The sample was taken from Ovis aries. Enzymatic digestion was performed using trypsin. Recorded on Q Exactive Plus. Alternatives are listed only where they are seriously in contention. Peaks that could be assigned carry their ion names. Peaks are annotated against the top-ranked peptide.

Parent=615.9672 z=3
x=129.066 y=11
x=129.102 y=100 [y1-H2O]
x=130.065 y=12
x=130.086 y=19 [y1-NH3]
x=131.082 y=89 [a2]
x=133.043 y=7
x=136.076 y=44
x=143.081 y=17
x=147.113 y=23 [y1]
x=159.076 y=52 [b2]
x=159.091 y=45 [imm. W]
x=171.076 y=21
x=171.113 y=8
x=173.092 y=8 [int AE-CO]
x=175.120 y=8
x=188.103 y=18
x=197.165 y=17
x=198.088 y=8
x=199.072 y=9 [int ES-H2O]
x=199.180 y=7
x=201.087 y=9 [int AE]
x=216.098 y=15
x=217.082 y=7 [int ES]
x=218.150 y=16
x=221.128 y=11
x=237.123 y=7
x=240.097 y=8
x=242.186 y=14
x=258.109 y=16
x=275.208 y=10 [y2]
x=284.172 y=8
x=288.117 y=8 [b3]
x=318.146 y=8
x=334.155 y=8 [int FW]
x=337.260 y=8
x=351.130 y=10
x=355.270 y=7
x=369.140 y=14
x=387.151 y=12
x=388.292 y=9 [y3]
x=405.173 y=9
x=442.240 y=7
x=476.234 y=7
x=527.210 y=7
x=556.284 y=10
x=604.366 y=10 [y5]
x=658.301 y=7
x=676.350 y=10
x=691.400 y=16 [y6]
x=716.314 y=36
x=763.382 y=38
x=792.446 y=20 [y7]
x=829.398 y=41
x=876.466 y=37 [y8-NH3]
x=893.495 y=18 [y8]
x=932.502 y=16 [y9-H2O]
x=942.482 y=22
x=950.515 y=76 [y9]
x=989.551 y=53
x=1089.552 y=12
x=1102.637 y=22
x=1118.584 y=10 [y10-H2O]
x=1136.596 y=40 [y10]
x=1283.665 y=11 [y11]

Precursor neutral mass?
Computed: 1844.880 Da. Method: (m/z − 1.00728) × 3.

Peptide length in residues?
Peptide length = 17 residues.

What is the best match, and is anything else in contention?
SAESSTFWGTTSSELKK
Match probability: 99%
Probable second peptide in the scan: KLLLSSLEEAK (2+, m/z 615.87): 218.150: y2, 242.186: b2, 355.270: b3, 476.234: y4, 676.350: y6, 763.382: y7, 989.551: y9, 1102.637: y10